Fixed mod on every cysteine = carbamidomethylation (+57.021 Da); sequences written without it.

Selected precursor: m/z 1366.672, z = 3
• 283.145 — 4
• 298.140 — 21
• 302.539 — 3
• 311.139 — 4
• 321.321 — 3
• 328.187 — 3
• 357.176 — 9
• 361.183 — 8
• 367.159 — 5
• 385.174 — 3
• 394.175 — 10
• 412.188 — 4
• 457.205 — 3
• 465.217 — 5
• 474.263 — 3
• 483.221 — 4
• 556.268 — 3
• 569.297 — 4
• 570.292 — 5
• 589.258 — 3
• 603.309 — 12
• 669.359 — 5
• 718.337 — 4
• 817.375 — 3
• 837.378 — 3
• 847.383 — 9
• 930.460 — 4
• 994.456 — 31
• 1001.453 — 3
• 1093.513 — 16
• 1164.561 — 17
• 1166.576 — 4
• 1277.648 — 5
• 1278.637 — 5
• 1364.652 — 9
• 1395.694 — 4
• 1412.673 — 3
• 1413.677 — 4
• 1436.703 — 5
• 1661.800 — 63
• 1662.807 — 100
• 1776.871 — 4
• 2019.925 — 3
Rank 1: FYTAPEGAYADLLGGNIDVIDQIPEASLAVFEDELGER
How sure: 0.90
Modifications: none
Chemical formula: C184H277N43O63
Matched intensity: 85%
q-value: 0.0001
Protein match: ABC transporter substrate-binding protein (MLI01_17770, A0A4Y4B843)
Protein positions: 248-285
Neutral mass: 4096.994 Da
Order taken from the database: F1-Y2, P5-A8, Y9-L13, G14-I23, P24-A26, G36-R38
Labelled peaks:
1662.807	y15 M+1
1661.800	y15
994.456	y8
298.140	int APE
1164.561	y10
1093.513	y9
603.309	y5
394.175	b3-H2O
357.176	int IDQ
847.383	y7
1364.652	y12
361.183	y3
465.217	b4-H2O
1277.648	y11
311.139	b2
718.337	y6
283.145	a2
1413.677	b13 M+1
483.221	b4
412.188	b3
569.297	int PEASLA
385.174	int PEAS
1412.673	b13
589.258	int PEGAYA
837.378	b8
328.187	int IDV
474.263	y4

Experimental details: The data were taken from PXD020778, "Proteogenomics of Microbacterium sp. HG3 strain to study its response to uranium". Sample from Microbacterium sp. The sample: strain: HG3. The digestion used trypsin. MS used: Q Exactive HF.